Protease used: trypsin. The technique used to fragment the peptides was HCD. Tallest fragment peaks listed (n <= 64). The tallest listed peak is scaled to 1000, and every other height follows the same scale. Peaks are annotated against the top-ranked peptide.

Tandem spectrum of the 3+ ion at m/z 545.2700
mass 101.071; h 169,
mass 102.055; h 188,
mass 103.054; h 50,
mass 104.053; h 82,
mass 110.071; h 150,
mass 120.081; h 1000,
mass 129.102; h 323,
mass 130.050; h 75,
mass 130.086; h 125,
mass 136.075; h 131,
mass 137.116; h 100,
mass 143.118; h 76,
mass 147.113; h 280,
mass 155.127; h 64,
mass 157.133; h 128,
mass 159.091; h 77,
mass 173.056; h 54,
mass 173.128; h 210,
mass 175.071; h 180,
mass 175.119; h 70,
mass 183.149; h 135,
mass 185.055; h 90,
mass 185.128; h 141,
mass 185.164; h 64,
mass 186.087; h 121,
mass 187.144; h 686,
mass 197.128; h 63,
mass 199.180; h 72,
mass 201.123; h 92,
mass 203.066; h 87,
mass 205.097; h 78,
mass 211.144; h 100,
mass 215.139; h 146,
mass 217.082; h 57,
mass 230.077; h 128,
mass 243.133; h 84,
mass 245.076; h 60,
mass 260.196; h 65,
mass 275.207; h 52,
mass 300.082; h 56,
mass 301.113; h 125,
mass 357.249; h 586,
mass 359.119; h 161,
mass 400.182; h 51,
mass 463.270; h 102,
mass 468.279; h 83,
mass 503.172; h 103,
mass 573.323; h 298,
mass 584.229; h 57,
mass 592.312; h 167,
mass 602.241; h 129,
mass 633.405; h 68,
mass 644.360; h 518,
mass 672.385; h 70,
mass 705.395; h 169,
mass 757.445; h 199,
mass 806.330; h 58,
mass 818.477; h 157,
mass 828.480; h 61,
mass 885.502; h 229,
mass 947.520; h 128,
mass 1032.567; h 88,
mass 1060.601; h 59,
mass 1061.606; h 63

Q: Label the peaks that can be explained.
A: y1 = 147.113; y2 = 260.196; y3 = 357.249; y5 = 573.323; y6 = 644.360; y7 = 757.445; y8 = 828.480; y9 = 885.502; y10 = 1032.567; b2 = 203.066; b5 = 503.172; b6 = 602.241; b8 = 806.330; y1-H2O = 129.102; y1-NH3 = 130.086; y4-H2O = 468.279; b2-H2O = 185.055; b3-H2O = 300.082; b6-H2O = 584.229; a2 = 175.071; AL-CO internal = 157.133; DG internal = 173.056; PL-CO internal = 183.149; AL internal = 185.128; GQ internal = 186.087; FG internal = 205.097; PL internal = 211.144; SE internal = 217.082; DGQ internal = 301.113; DGQV internal = 400.182; imm(Q) = 101.071; imm(E) = 102.055; imm(F) = 120.081

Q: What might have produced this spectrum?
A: DSDGQVFGALASEPLK
Match probability: 99%